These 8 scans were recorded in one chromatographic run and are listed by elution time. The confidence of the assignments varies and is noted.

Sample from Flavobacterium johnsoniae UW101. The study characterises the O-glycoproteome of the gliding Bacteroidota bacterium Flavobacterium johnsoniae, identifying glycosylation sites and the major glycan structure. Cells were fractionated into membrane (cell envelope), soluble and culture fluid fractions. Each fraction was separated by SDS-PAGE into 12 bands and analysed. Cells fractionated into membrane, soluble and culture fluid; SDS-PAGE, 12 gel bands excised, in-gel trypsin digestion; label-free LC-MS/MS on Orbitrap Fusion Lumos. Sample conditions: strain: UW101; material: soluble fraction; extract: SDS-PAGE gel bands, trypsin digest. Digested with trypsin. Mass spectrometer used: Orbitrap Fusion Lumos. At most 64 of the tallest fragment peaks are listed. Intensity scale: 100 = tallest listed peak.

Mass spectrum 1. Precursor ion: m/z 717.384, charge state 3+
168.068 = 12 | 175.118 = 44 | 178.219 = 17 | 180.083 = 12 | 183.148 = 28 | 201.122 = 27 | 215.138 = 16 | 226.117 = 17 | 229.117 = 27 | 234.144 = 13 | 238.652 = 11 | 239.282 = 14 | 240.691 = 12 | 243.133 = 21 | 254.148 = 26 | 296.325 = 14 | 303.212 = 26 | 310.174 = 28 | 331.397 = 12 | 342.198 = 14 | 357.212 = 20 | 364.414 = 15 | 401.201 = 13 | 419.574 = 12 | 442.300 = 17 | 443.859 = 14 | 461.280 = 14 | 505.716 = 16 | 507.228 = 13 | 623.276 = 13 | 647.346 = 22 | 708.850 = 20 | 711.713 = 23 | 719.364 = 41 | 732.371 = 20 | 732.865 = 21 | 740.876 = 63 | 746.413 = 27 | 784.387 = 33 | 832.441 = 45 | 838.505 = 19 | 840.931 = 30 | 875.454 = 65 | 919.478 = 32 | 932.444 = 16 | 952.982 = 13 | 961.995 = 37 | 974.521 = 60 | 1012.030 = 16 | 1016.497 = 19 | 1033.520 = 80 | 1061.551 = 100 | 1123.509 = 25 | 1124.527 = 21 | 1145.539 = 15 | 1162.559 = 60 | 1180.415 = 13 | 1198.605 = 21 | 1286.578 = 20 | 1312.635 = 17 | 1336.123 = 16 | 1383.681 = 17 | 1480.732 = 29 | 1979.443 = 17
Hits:
#1 KVEILSPANHSVEVNTEK(+27.99)K	about even
#2 KVEILSPANHSVEVNTEKK(+27.99)	less likely
#3 KVEILSPANHSVEVNT(+27.99)EKK	less likely
Explained peaks (top candidate):
  647.35 y5+
  746.41 y6+
  875.45 y7+
  974.52 y8+
  1061.55 y9+
  1198.61 y10+
  1312.64 y11+
  1383.68 y12+
  1480.73 y13+
  740.88 y13++
  784.39 y14++
  840.93 y15++
  962.00 y17++
  357.21 b3+
  838.51 b8+
  732.37 y13-NH3++
  952.98 y17-H2O++
  711.71 prec-NH3+++
  507.23 int PANHS

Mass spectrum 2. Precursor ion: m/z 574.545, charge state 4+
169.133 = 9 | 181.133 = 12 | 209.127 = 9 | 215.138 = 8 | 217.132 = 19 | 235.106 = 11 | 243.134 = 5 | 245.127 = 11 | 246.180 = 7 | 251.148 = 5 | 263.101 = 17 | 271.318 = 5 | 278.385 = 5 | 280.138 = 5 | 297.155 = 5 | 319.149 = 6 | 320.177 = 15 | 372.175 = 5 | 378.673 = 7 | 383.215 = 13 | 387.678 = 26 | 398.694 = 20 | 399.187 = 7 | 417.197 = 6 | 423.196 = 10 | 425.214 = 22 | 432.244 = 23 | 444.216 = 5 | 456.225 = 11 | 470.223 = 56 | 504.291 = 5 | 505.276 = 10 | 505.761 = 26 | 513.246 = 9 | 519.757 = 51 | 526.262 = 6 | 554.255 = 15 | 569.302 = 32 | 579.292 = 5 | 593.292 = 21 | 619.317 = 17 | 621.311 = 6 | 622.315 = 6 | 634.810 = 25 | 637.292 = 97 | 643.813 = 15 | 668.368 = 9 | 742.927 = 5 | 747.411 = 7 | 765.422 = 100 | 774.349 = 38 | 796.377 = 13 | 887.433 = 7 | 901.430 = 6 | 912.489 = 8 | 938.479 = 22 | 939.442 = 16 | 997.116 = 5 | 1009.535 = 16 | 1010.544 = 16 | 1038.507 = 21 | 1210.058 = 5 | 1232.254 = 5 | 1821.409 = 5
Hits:
#1 AAHHHIEE(+14.02)VFTPFPVHGLDK	highly likely
Cleavages seen: 13 of 19
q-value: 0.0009
Explained peaks:
  432.24 y4+
  569.30 y5+
  668.37 y6+
  765.42 y7+
  383.22 y7++
  912.49 y8+
  1009.54 y9+
  505.28 y9++
  280.14 b3+
  417.20 b4+
  554.26 b5+
  796.38 b7+
  398.69 b7++
  939.44 b8+
  470.22 b8++
  1038.51 b9+
  519.76 b9++
  593.29 b10++
  643.81 b11++
  747.41 y7-H2O+
  399.19 b4-H2O+
  634.81 b11-H2O++
  526.26 a5+
  215.14 int IE-CO
  217.13 int PF-CO
  243.13 int IE
  245.13 int PF
  251.15 int HI
  372.18 int EE(+14.02)V
  423.20 int HGLD
  504.29 int PVHGL
  619.32 int PVHGLD
  1010.54 y9+ 13C

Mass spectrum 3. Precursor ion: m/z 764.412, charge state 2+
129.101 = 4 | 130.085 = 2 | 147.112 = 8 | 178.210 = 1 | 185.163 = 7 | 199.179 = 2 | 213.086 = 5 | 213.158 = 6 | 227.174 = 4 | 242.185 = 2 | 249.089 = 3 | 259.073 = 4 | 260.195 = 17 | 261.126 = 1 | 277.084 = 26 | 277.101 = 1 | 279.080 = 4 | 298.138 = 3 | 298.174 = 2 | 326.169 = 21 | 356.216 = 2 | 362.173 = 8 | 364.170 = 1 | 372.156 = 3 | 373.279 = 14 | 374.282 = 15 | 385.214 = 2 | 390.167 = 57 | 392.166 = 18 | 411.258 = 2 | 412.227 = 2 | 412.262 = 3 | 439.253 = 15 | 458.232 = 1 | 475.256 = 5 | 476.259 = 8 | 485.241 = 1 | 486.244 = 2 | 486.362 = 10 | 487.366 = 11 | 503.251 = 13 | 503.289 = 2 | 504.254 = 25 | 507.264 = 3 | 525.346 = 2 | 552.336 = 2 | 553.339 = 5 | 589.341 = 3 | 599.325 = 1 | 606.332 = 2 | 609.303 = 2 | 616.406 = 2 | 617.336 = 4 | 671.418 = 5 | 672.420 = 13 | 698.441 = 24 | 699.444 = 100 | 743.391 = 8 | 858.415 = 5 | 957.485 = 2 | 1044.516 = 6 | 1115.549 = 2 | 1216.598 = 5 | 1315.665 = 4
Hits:
#1 IVVTASVN(+0.98)HVAFNR	highly likely
Cleavages seen: 9 of 13
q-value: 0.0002
Explained peaks:
  507.26 y4+
  606.33 y5+
  743.39 y6+
  858.42 y7+
  957.49 y8+
  1044.52 y9+
  1115.55 y10+
  1216.60 y11+
  1315.67 y12+
  213.16 b2+
  185.16 a2+

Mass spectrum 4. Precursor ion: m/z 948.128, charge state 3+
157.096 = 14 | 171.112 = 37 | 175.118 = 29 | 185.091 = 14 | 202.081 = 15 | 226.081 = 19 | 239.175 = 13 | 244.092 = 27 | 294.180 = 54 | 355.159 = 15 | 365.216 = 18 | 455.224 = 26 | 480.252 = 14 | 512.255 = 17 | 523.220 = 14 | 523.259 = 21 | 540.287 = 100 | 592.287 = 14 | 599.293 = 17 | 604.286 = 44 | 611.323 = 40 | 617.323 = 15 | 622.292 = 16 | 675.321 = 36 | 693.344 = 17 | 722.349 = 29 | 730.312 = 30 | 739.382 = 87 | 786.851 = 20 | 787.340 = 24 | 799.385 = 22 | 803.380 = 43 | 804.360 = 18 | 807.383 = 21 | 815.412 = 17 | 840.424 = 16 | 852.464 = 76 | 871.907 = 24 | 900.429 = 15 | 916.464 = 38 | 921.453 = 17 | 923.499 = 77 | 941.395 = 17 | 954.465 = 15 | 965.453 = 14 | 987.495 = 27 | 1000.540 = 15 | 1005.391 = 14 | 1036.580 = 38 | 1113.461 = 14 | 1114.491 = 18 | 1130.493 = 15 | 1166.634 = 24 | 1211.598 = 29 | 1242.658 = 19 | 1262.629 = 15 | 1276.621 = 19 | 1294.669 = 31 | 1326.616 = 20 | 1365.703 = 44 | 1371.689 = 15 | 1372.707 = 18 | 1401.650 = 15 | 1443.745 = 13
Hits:
#1 GILSTHLH(+15.99)SEGQHAEELALQAPGM(+15.99)GAR	less likely
#2 GILSTH(+15.99)LHSEGQHAEELALQAPGM(+15.99)GAR	less likely
Explained peaks (top candidate):
  175.12 y1+
  604.29 y6+
  675.32 y7+
  803.38 y8+
  916.46 y9+
  987.50 y10+
  171.11 b2+
  1276.62 b12+
  807.38 b15++
  871.91 b16++
  540.29 y6-CH4SO+
  611.32 y7-CH4SO+
  739.38 y8-CH4SO+
  852.46 y9-CH4SO+
  923.50 y10-CH4SO+
  1036.58 y11-CH4SO+
  1294.67 y13-CH4SO+
  1365.70 y14-CH4SO+

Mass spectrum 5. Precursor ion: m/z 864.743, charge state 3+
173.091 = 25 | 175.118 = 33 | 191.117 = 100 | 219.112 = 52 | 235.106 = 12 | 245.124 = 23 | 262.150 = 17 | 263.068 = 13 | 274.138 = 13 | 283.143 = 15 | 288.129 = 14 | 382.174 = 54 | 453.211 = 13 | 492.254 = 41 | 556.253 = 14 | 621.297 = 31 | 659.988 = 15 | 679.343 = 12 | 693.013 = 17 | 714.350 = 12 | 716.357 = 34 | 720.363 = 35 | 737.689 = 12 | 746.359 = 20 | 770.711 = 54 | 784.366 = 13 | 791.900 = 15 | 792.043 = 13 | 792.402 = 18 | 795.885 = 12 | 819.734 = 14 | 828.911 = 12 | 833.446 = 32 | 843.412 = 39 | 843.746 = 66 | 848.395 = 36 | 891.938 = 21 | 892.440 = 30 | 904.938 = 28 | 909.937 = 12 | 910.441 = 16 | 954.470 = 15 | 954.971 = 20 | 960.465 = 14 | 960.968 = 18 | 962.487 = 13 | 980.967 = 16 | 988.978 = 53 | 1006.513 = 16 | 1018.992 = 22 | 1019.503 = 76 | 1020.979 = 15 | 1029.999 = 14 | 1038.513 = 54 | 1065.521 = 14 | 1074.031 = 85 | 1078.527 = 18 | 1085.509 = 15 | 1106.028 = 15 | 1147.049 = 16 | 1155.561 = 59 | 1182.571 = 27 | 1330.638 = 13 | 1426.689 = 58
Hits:
#1 AFYAVH(+57.02)AERPFYGELVEFM(+15.99)SR	more likely than not
Explained peaks:
  175.12 y1+
  262.15 y2+
  556.25 y4+
  784.37 y6+
  1020.98 y16++
  1106.03 y18++
  737.69 y18+++
  792.04 y19+++
  219.11 b2+
  382.17 b3+
  453.21 b4+
  746.36 b6+
  848.40 b14++
  904.94 b15++
  954.47 b16++
  1018.99 b17++
  245.12 y2-NH3+
  492.25 y4-CH4SO+
  621.30 y5-CH4SO+
  720.36 y6-CH4SO+
  833.45 y7-CH4SO+
  962.49 y8-CH4SO+
  1426.69 y12-CH4SO+
  988.98 y16-CH4SO++
  1074.03 y18-CH4SO++
  1085.51 b9-NH3+
  1182.57 b10-NH3+
  191.12 a2+
  843.41 prec-CH4SO+++
  843.75 prec-CH4SO+++ 13C
  954.97 b16++ 13C

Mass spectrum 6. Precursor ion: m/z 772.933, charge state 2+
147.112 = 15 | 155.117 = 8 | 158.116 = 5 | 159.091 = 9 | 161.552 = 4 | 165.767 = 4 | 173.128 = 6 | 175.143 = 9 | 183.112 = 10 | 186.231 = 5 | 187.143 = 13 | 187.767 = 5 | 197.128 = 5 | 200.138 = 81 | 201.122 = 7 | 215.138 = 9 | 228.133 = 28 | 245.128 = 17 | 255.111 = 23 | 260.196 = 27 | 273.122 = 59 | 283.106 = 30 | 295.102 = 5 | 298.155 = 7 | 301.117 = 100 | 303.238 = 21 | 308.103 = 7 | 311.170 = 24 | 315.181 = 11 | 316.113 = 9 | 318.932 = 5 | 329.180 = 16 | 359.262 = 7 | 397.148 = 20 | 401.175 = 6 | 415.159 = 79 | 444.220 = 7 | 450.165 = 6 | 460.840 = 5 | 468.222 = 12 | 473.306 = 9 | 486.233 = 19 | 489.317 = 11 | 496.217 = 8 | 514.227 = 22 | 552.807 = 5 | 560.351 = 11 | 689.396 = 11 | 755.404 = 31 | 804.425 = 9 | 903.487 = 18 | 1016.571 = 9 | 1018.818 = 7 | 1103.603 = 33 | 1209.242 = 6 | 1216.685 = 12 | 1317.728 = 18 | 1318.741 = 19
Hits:
#1 NITLSIVDEAWK(+28.03)K	more likely than not
#2 NITLSIVDEAWKK(+28.03)	less likely
Explained peaks (top candidate):
  147.11 y1+
  303.24 y2+
  489.32 y3+
  560.35 y4+
  689.40 y5+
  804.43 y6+
  903.49 y7+
  1016.57 y8+
  1103.60 y9+
  1216.69 y10+
  1317.73 y11+
  228.13 b2+
  329.18 b3+
  311.17 b3-H2O+
  200.14 a2+
  316.11 int DEA
  159.09 immonium W
  1318.74 y11+ 13C

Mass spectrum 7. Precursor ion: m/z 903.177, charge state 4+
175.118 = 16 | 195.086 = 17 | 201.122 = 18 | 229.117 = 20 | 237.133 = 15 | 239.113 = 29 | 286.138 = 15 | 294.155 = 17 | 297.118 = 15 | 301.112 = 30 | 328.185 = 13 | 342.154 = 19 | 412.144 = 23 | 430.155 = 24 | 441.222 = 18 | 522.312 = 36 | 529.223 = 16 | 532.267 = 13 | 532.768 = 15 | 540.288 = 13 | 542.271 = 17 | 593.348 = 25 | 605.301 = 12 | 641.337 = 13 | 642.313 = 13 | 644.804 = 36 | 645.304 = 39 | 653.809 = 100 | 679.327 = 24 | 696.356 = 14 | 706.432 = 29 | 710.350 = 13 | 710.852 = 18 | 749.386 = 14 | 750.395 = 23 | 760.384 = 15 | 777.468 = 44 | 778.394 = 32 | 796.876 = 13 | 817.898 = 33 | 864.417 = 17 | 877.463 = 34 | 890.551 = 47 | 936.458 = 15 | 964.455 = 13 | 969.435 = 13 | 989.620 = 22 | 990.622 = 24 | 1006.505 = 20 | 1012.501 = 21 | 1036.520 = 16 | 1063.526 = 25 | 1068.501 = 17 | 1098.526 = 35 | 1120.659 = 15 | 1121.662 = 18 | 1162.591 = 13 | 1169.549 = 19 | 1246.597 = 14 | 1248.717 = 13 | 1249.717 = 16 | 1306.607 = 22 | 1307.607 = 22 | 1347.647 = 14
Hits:
#1 RQIEN(+0.98)GVVDAYTHVMEQYLTYPHDAFLQDR	highly likely
Cleavages seen: 9 of 29
Explained peaks:
  175.12 y1+
  749.39 y6+
  864.42 y7+
  1098.53 y9+
  642.31 b5+
  1012.50 b9+
  542.27 b10++
  1246.60 b11+
  1347.65 b12+

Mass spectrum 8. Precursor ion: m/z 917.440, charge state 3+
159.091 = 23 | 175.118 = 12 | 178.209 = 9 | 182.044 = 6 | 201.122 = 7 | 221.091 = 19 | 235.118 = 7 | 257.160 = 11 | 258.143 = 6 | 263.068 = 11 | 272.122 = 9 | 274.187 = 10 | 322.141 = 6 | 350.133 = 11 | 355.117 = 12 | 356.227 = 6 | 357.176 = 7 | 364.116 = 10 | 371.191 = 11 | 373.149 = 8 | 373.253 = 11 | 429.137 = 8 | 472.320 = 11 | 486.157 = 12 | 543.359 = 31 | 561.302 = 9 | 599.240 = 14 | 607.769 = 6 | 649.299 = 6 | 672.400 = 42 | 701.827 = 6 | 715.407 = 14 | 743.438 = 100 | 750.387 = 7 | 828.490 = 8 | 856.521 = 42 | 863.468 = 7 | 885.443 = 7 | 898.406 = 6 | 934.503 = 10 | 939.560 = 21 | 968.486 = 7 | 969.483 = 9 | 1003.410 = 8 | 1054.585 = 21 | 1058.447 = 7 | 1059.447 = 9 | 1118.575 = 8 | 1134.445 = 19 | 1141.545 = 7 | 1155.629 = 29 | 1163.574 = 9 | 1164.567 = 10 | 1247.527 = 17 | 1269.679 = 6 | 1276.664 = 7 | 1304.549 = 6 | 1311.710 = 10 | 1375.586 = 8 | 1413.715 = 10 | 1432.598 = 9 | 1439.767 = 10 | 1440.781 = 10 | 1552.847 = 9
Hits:
#1 YGEWLGC(+57.02)HMIGAGVTDM(+15.99)IAEAVVAR(+28.03)	more likely than not
Explained peaks:
  274.19 y2+
  373.25 y3+
  472.32 y4+
  543.36 y5+
  672.40 y6+
  743.44 y7+
  856.52 y8+
  1118.58 y10+
  221.09 b2+
  350.13 b3+
  649.30 b5+
  1003.41 b8+
  1134.45 b9+
  1247.53 b10+
  1304.55 b11+
  1375.59 b12+
  1432.60 b13+
  257.16 y2-NH3+
  356.23 y3-NH3+
  939.56 y9-CH4SO+
  1054.59 y10-CH4SO+
  1155.63 y11-CH4SO+
  322.14 a3+
  201.12 int VT
  258.14 int GVT
  263.07 int DM(+15.99)
  272.12 int AEA
  355.12 int GC(+57.02)H
  364.12 int TDM(+15.99)
  371.19 int AEAV
  373.15 int GEW
  429.14 int C(+57.02)HM
  486.16 int GC(+57.02)HM
  159.09 immonium W